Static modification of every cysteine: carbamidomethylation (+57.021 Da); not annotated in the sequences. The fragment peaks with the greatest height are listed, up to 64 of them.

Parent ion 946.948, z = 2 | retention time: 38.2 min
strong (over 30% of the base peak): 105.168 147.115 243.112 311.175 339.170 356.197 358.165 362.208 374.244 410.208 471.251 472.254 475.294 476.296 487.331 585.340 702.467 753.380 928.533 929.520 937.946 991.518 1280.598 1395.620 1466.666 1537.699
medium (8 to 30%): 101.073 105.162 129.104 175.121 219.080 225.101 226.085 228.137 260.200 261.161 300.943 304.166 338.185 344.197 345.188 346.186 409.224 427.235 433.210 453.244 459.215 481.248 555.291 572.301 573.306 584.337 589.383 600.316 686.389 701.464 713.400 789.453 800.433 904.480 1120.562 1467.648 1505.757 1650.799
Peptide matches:
- QNIAADCESDSSQINLK: very high, 99%
Modified residues: only the fixed ones | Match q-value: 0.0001 | Protein's organism: Carnobacterium maltaromaticum | Neutral mass: 1891.881 Da
Marked peaks: 243.112 b2+ | 937.946 parent-H2O++ | 374.244 y3+ | 339.170 b3-NH3+ | 410.208 b4-NH3+ | 1537.699 y14+ | 356.197 b3+ | 1395.620 y12+ | 1466.666 y13+ | 991.518 y9+ | 1280.598 y11+ | 147.115 y1+ | 487.331 y4+ | 789.453 y7+ | 427.235 b4+ | 1120.562 y10+ | 481.248 b5-NH3+ | 226.085 b2-NH3+ | 904.480 y8+ | 225.101 b2-H2O+ | 129.104 y1-H2O+ | 338.185 b3-H2O+ | 409.224 b4-H2O+ | 260.200 y2+ | 1650.799 y15+ | 101.073 a1+ | 228.137 int NI

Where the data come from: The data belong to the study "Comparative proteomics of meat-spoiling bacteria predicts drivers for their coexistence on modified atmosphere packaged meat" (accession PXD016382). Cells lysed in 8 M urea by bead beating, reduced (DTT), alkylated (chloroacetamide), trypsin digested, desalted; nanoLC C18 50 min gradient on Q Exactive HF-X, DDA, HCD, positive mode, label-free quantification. The sample: material: bacterial cells; medium: meat simulation medium; time: exponential growth phase. Cleavage enzyme: trypsin. Recorded with HCD fragmentation (instrument: Q Exactive HF-X).